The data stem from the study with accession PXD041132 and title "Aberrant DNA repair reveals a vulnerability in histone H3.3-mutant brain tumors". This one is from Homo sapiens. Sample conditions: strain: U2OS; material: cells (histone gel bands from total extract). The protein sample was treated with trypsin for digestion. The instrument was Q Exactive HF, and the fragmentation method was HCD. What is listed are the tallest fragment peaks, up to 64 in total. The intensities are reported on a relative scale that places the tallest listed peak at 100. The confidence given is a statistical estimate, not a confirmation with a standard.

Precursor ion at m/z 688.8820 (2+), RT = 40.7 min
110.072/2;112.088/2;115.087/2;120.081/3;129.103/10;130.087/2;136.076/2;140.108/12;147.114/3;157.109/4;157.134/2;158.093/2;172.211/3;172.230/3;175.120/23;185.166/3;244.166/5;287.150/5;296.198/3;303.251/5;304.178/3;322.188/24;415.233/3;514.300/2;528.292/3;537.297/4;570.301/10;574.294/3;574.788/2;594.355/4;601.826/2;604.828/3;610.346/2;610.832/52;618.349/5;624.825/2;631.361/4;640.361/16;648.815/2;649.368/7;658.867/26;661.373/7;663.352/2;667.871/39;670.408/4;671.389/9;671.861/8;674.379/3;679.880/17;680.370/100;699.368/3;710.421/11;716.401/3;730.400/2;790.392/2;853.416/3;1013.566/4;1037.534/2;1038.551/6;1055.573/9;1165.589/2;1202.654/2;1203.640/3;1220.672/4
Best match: FRQQRPLEFR [high]
Modified residues: none | Monoisotopic mass: 1375.7473 Da | Precursor mass error: +1.6 ppm | Share of listed intensity explained: 43% | Cleavages seen: 4 of 9 | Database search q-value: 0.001 | Residues the ladder does not order: F1-R2, Q3-R5, P6-E8
Peak assignments: 112.088 (imm R-NH3), 120.081 (imm F), 157.109 (y1-H2O), 158.093 (y1-NH3), 175.120 (y1), 287.150 (b2-NH3), 304.178 (b2), 322.188 (y2), 528.292 (b8 2+), 537.297 (y8 2+), 601.826 (b9 2+), 661.373 (y5), 679.880 (p-H2O 2+), 680.370 (p-NH3 2+), 699.368 (b5-NH3), 716.401 (b5), 1038.551 (b8-NH3), 1055.573 (b8), 1202.654 (b9)